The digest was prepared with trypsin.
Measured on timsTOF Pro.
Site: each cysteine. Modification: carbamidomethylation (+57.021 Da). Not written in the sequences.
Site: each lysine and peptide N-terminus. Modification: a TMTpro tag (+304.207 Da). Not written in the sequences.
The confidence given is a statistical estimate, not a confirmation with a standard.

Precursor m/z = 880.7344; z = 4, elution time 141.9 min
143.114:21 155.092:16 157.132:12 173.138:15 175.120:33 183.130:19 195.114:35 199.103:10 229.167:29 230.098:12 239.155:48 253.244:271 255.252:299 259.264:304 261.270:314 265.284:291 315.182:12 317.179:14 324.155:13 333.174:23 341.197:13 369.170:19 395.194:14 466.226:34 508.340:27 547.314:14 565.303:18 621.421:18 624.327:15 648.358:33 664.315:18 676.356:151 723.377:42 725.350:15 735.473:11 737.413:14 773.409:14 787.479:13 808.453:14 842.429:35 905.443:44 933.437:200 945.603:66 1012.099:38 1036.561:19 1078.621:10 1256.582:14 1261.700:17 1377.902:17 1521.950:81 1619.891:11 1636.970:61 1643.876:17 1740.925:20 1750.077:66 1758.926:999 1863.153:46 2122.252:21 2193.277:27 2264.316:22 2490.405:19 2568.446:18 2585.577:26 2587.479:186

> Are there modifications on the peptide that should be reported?
Negative.

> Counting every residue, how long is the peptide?
26 residues in total.

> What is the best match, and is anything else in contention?
AGGGEPCPPEAAVCLLDGSKPLNLGK 99%

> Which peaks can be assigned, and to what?
int. PPE = 324.155 | int. PPEA = 395.194 | int. PPEAA = 466.226 | y2 = 508.340 | b4 = 547.314 | y3 = 621.421 | a5 = 648.358 | b5 = 676.356 | y4 = 735.473 | b6 = 773.409 | a7 = 905.443 | b7 = 933.437 | y6 = 945.603 | y13^2 = 1012.099 | b10 = 1256.582 | y7 = 1377.902 | y9 = 1521.950 | y10 = 1636.970 | y11 = 1750.077 | y12 = 1863.153 | y14 = 2122.252 | y15 = 2193.277 | y16 = 2264.316 | y18 = 2490.405 | y19 = 2587.479
Likely co-fragmented peptide: GDFIALDLGGSSFR, charge 2, m/z 879.97; its peaks: y1 = 175.120 | b3 = 624.327 | y7 = 723.377 | b4 = 737.413 | b5 = 808.453 | b7 = 1036.561